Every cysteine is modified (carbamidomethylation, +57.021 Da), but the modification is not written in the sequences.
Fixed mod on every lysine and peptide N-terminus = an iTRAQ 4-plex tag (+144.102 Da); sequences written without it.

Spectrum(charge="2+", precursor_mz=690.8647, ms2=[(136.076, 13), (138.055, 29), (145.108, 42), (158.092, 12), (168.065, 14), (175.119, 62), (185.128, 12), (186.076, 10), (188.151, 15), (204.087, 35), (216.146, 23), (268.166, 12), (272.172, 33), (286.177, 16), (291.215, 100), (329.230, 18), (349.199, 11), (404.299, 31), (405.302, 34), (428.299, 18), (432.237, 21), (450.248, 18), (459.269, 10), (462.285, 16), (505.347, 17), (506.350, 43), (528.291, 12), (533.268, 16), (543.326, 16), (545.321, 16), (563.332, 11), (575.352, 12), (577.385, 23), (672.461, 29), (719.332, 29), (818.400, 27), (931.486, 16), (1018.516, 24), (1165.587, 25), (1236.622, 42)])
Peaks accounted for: y1 = 175.119, y4 = 533.268, y6 = 719.332, y7 = 818.400, y8 = 931.486, y9 = 1018.516, y10 = 1165.587, b1 = 216.146, b3 = 450.248, b4 = 563.332, y1-NH3 = 158.092, b3-H2O = 432.237, b4-H2O = 545.321, a1 = 188.151, intact tag = 145.108
Candidate: AFSLVGETQER (very strong, 99%)
Chemical formula: C57[13C]3H97N16[15N]O20
Calculated monoisotopic mass: 1379.7167 Da
Precursor mass error: -1.3 ppm
Matched intensity: 37%
Backbone bonds with an ion: 7 of 10
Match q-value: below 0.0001
Protein match: PH and SEC7 domain-containing protein 3 (Psd3, Q2PFD7)
Position in protein: 631-641
Measured neutral mass: 1379.715 Da
Order taken from the database: G6-E7, T8-E10

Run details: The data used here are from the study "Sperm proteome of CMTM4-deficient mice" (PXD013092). This one is from Mus musculus. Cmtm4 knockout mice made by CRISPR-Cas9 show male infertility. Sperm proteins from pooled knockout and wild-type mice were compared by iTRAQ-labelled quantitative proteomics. Sample details: material: sperm; itraq mix: Cmtm4 knockout and wild type. For digestion, trypsin was used. What were the spectra measured on? Q Exactive.